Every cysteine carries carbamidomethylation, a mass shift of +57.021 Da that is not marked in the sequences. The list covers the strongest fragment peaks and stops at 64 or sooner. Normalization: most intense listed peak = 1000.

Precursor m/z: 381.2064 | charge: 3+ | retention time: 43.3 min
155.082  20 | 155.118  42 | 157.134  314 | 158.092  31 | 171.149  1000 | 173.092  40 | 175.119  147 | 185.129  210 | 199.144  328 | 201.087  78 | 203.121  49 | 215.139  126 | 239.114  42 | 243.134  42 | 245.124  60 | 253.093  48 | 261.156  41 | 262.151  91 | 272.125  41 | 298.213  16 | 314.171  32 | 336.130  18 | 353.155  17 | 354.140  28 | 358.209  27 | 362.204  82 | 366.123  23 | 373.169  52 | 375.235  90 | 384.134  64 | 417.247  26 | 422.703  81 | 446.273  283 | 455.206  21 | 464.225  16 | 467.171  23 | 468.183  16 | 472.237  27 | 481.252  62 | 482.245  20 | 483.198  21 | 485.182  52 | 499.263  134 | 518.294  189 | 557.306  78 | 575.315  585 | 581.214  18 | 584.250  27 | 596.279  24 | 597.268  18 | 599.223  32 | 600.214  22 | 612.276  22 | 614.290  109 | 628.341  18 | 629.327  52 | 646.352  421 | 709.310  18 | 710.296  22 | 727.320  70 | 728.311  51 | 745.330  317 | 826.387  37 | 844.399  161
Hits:
  VVVVMDHTNK	99%
Calculated monoisotopic mass: 1140.5961 Da
Precursor mass error: +1.1 ppm
Explained intensity: 47%
Bond coverage: 7 of 9
Protein: 3-oxoadipate CoA-succinyl transferase, beta subunit (dxnH, Q5LNX0)
Residues: 138-147
Explained peaks: 171.15 = a_2; 173.09 = y_3-NH3(2+); 199.14 = b_2; 239.11 = internal HT; 253.09 = internal DH; 261.16 = y_2; 298.21 = b_3; 336.13 = internal DHT-H2O; 353.16 = internal HTN; 354.14 = internal DHT; 362.20 = y_3; 373.17 = y_6(2+); 384.13 = internal MDH; 422.70 = y_7(2+); 468.18 = internal DHTN; 472.24 = y_8(2+); 481.25 = y_4-H2O; 485.18 = internal MDHT; 499.26 = y_4; 596.28 = y_5-H2O; 597.27 = y_5-NH3; 614.29 = y_5; 727.32 = y_6-H2O; 728.31 = y_6-NH3; 745.33 = y_6; 826.39 = y_7-H2O; 844.40 = y_7
Likely interfering peptide: LAEALSR, 2+, precursor 380.22. Ions: 175.12 = y_1; 185.13 = b_2; 262.15 = y_2; 314.17 = b_3; 375.24 = y_3; 446.27 = y_4; 575.32 = y_5; 646.35 = y_6

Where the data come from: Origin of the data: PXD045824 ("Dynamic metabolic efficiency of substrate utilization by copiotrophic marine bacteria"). The study covers Alteromonas macleodii and Ruegeria pomeroyi DSS-3. Experimental condition: strain: DSS-3; material: cells; medium: acetate. enzyme=trypsin. The spectra were recorded on Orbitrap Fusion.